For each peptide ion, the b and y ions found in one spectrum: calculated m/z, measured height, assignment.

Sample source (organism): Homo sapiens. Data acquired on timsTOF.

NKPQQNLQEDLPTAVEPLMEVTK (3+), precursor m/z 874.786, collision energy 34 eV
[243.145, 2163] b2;
[476.271, 2517] y4;
[596.315, 2979] b5;
[598.289, 5356] b10^2;
[654.831, 10000] b11^2;
[657.852, 3831] y12^2;
[703.357, 3049] b12^2;
[714.394, 2057] y13^2;
[753.881, 3865] b13^2;
[789.400, 3049] b14^2;
[817.449, 1844] y7;
[823.442, 2411] b7;
[838.934, 1560] b15^2;
[903.455, 3333] b16^2;
[946.491, 1844] y8;
[951.981, 2659] b17^2;
[1045.560, 2446] y9;
[1078.051, 3049] y19^2;
[1116.597, 2234] y10;
[1138.565, 1844] b20^2;
[1142.080, 2163] y20^2;
[1308.654, 1737] b11;
[1314.697, 1772] y12;
[1506.755, 1951] b13;
[1542.808, 958] y14

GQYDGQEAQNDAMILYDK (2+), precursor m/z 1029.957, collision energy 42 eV
[262.140, 10000] y2;
[349.151, 6172] b3;
[425.203, 5000] y3;
[649.258, 7188] b6;
[651.371, 6016] y5;
[1082.519, 2109] y9

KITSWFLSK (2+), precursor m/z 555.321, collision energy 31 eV
[343.234, 5542] b3;
[347.229, 5610] y3;
[494.297, 4172] y4;
[616.345, 5898] b5;
[680.377, 3022] y5;
[763.414, 2878] b6;
[767.409, 2517] y6;
[868.456, 10000] y7;
[963.530, 3813] b8;
[981.540, 4246] y8

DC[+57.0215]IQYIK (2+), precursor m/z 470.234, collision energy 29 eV
[260.197, 1915] y2;
[276.065, 3184] b2;
[389.149, 2488] b3;
[423.260, 10000] y3;
[517.208, 1891] b4;
[551.319, 7266] y4;
[664.403, 7412] y5;
[680.271, 1343] b5;
[824.433, 1666] y6

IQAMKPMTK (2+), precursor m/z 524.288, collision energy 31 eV
[242.150, 4133] b2;
[248.160, 3005] y2;
[313.187, 3237] b3;
[379.201, 954] y3;
[476.254, 6646] y4;
[604.349, 2428] y5;
[669.375, 1127] b6;
[735.389, 2773] y6;
[800.416, 2255] b7;
[806.426, 10000] y7;
[934.485, 1879] y8

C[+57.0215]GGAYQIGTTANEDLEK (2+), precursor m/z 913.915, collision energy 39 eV
[346.118, 6924] b4;
[389.239, 5933] y3;
[504.266, 4834] y4;
[509.181, 9009] b5;
[637.240, 10000] b6;
[747.352, 8022] y6;
[750.324, 8462] b7;
[818.389, 8682] y7;
[908.393, 5713] b9;
[919.437, 6484] y8;
[1009.441, 6812] b10;
[1020.484, 9121] y9;
[1077.506, 8569] y10;
[1190.590, 8022] y11;
[1318.649, 8462] y12;
[1481.712, 4724] y13

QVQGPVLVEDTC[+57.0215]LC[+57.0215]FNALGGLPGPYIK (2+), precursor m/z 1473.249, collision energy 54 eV
[577.334, 3684] y5;
[674.387, 10000] y6;
[787.471, 3948] y7;
[821.488, 3684] b8;
[901.514, 5439] y9;
[1014.598, 3596] y10;
[1085.635, 8511] y11;
[1199.678, 3420] y12;
[1439.720, 7017] b13

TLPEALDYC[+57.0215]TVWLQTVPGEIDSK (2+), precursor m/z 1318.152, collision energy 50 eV
[625.356, 4666] b6;
[648.320, 9419] y6;
[740.383, 5752] b7;
[745.373, 7002] y7;
[844.441, 10000] y8;
[945.489, 5918] y9;
[1073.547, 2917] y10;
[1164.524, 6250] b10;
[1186.631, 4250] y11;
[1263.593, 9834] b11;
[1572.827, 7832] y14

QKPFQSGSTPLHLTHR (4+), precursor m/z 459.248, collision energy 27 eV
[312.178, 9282] y2;
[332.188, 10000] y5^2;
[413.226, 2615] y3;
[437.256, 9609] y7^2;
[487.780, 8628] y8^2;
[501.282, 6406] b4;
[526.310, 3333] y4;
[559.807, 5884] y10^2;
[586.309, 5557] b11^2;
[603.323, 4575] y11^2;
[629.341, 3203] b5;
[663.369, 4641] y5;
[667.352, 3857] y12^2;
[711.380, 5620] b13^2;
[716.373, 4443] b6;
[740.886, 3269] y13^2;
[773.394, 5620] b7;
[776.453, 2091] y6;
[789.413, 5034] y14^2;
[873.505, 5752] y7;
[1205.639, 4053] y11